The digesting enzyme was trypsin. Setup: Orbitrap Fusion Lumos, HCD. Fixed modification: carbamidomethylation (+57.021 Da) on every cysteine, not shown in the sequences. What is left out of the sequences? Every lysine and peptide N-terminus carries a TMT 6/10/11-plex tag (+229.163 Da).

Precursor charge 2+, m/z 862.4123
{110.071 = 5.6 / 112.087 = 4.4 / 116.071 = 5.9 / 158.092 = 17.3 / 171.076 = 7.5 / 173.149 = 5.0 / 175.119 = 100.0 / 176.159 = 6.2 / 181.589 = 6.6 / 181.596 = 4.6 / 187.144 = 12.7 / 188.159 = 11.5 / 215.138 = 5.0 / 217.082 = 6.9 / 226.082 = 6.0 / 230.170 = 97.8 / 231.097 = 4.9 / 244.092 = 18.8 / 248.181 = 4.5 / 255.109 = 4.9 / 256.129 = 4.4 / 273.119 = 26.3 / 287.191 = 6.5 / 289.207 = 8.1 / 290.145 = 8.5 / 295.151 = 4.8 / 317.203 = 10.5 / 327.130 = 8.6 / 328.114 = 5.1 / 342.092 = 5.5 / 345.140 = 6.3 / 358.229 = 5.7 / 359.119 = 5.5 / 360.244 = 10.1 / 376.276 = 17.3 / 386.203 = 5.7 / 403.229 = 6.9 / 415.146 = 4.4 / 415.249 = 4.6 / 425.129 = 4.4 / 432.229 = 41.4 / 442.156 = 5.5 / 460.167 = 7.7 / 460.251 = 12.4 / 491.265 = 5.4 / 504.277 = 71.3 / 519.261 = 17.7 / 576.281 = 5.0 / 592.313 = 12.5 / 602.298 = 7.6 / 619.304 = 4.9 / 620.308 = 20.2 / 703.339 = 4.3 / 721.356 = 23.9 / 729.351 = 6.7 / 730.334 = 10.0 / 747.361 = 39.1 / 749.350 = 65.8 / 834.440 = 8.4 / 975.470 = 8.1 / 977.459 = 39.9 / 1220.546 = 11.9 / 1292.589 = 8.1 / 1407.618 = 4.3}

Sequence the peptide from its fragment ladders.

For the precursor at m/z 862.4123 in charge state 2+, the neutral mass is 1722.810 Da.

y ions, from the C-terminus, starting at water plus a proton (19.018):
y1 175.119: +156.101 = R
y2 290.145: +115.026 = maybe D
y3 403.229: +113.084 = L/I
y4 504.277: +101.048 = T
y5 619.304: +115.027 = D
y6 747.361: +128.057 = Q
y8 975.470: +228.109 = a mass that would fit D + L/I, or E + V, or M + P
y ion 1292.589: +317.119 = a mass that would fit M + W
y ion 1407.618: +115.029 = D
Last y -> MH+ (whole peptide): 316.20 = S with the terminal +229.16

Starting from a proton (1.007), the b series reads from the N-terminus:
b1 317.203: +316.196 = S with the terminal +229.16
b2 432.229: +115.026 = D
b3 519.261: +87.032 = S
b4 620.308: +101.047 = T
b5 749.350: +129.042 = E
b7 977.459: +228.109 = a mass that would fit D + L/I, or E + V, or M + P
b9 1220.546: +243.087 = a mass that would fit D + Q, or E + N, or G + W

These singly charged ions give only part of the sequence: SDSTE{228.109}QDTL{115.026}R. Read L as L or I.

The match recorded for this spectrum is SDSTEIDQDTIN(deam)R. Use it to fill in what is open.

228.109 = ID (calculated 228.111)
115.026 = N(deam) (calculated 115.027)
The peptide's calculated mass is 1722.811 Da.

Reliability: 0.99
Peak identities:
175.119  y1
290.145  y2
403.229  y3
504.277  y4
619.304  y5
747.361  y6
975.470  y8
1292.589  y11
1407.618  y12
317.203  b1
432.229  b2
519.261  b3
620.308  b4
749.350  b5
977.459  b7
1220.546  b9
158.092  y1-NH3
273.119  y2-NH3
386.203  y3-NH3
729.351  y6-H2O
730.334  y6-NH3
602.298  b4-H2O
289.207  a1
491.265  a3
592.313  a4
721.356  a5
187.144  internal TI-CO
215.138  internal TI
217.082  internal DT
231.097  internal TE
244.092  internal DQ
327.130  internal QDT-H2O
345.140  internal QDT
359.119  internal DQD
460.167  internal DQDT
112.087  Imm-R-NH3
230.170  intact tag